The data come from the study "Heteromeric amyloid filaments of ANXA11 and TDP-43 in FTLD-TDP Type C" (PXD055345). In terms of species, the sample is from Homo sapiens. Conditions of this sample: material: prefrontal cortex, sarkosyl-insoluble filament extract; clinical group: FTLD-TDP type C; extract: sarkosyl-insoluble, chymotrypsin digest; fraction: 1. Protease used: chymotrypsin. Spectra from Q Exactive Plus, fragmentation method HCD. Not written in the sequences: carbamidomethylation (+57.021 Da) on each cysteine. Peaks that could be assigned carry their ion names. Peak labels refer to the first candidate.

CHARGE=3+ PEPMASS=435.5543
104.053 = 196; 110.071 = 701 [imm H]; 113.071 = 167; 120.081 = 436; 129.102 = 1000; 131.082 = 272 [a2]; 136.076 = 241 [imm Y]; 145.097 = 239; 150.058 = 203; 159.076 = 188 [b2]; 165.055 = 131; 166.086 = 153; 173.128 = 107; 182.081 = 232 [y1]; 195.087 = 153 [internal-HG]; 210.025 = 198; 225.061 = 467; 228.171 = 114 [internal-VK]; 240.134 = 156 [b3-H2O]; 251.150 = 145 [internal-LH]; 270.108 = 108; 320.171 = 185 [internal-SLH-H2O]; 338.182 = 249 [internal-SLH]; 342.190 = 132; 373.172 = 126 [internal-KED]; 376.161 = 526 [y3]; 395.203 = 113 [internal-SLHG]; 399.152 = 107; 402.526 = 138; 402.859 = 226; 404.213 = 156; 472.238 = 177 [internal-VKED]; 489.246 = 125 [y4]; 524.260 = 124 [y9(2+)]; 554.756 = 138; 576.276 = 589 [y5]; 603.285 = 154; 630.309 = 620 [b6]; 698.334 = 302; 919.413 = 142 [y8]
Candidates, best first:
- GTVKEDVSLHGY (99%)
Mods: none; Calculated monoisotopic mass: 1303.6408 Da; Intensity explained: 52%; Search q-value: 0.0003; Source protein: Twinfilin-1 (TWF1, Q12792); Position in protein: 123-134; Precursor neutral mass: 1303.641 Da; Order not fixed by the main ion series: G1-T2, E5-D6, H10-G11